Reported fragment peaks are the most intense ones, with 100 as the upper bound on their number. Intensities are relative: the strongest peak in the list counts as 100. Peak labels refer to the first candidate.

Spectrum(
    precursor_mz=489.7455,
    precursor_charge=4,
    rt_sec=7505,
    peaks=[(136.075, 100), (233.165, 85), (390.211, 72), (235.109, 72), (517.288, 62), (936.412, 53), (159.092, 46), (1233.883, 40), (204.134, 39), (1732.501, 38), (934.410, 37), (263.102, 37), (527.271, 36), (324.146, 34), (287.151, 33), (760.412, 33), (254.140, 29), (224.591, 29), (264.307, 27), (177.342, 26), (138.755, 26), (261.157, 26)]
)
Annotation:
* 136.08 = immonium Y
* 159.09 = immonium W
* 204.13 = y2
* 233.17 = internal FI-CO
* 235.11 = internal DF-CO
* 254.14 = b6+++
* 261.16 = internal FI
* 263.10 = internal DF
* 287.15 = b2-NH3
* 324.15 = internal HW
* 390.21 = y3
* 517.29 = b4
* 527.27 = y4
* 760.41 = b6
* 936.41 = y7
Leading candidate: FRVNKDFIDYMHWGK
Conf.: strong, 90%
Molecular formula: C92H130N24O22S; Calculated mass: 1954.9512 Da; Share of listed intensity explained: 77%; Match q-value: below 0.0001; From protein: Enoyl-CoA hydratase/isomerase domain-containing protein (LtaPh_3633800, A0A640KUU3); Order taken from the database: F1-N4, K5-D6, F7-I8, D9-M11, G14-K15

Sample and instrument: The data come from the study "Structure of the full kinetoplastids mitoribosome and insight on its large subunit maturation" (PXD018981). The study's record names Leishmania tarentolae and Trypanosoma cruzi cruzi. enzyme=trypsin. For these measurements the instrument was Q Exactive and fragmentation was done by HCD.